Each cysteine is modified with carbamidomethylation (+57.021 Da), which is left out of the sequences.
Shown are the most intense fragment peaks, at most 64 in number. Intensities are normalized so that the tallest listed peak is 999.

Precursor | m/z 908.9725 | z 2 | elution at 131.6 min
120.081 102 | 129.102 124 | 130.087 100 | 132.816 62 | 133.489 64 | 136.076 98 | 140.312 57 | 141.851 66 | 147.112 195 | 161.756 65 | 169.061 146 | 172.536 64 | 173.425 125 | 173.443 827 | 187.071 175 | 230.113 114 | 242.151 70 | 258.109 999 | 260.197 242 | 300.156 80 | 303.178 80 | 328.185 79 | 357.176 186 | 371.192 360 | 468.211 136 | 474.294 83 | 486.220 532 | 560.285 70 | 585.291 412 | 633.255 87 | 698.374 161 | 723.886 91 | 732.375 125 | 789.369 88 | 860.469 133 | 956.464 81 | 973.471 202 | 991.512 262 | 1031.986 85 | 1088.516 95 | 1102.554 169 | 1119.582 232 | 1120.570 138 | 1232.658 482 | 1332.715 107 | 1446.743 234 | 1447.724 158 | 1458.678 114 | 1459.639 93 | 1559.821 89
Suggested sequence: [Acetyl]-SGALDVLQMKEEDVLK, confident
Mass error: +0.9 ppm
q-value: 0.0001
Taxon: Mus musculus
Residues the ladder does not order: S1-G2
Explained peaks:
120.081 102 (unassigned) | 129.102 124 (y1-H2O+) | 130.087 100 (y1-NH3+) | 132.816 62 (unassigned) | 133.489 64 (unassigned) | 136.076 98 (unassigned) | 140.312 57 (unassigned) | 141.851 66 (unassigned) | 147.112 195 (y1+) | 161.756 65 (unassigned) | 169.061 146 (b2-H2O+) | 172.536 64 (unassigned) | 173.425 125 (unassigned) | 173.443 827 (unassigned) | 187.071 175 (b2+) | 230.113 114 (a3+) | 242.151 70 (int LQ) | 258.109 999 (b3+) | 260.197 242 (y2+) | 300.156 80 (int ALD) | 303.178 80 (unassigned) | 328.185 79 (int LDV) | 357.176 186 (int GALD) | 371.192 360 (b4+) | 468.211 136 (b5-H2O+) | 474.294 83 (y4+) | 486.220 532 (b5+) | 560.285 70 (y9++) | 585.291 412 (b6+) | 633.255 87 (unassigned) | 698.374 161 (b7+) | 723.886 91 (y12++) | 732.375 125 (y6+) | 789.369 88 (unassigned) | 860.469 133 (y7+) | 956.464 81 (unassigned) | 973.471 202 (unassigned) | 991.512 262 (y8+) | 1031.986 85 (unassigned) | 1088.516 95 (unassigned) | 1102.554 169 (y9-NH3+) | 1119.582 232 (y9+) | 1120.570 138 (unassigned) | 1232.658 482 (y10+) | 1332.715 107 (unassigned) | 1446.743 234 (y12+) | 1447.724 158 (unassigned) | 1458.678 114 (b13+) | 1459.639 93 (unassigned) | 1559.821 89 (y13+)

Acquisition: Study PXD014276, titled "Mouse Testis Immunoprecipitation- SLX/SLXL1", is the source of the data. Sample origin: Mus musculus. Protease used: trypsin. Spectra were acquired by HCD fragmentation.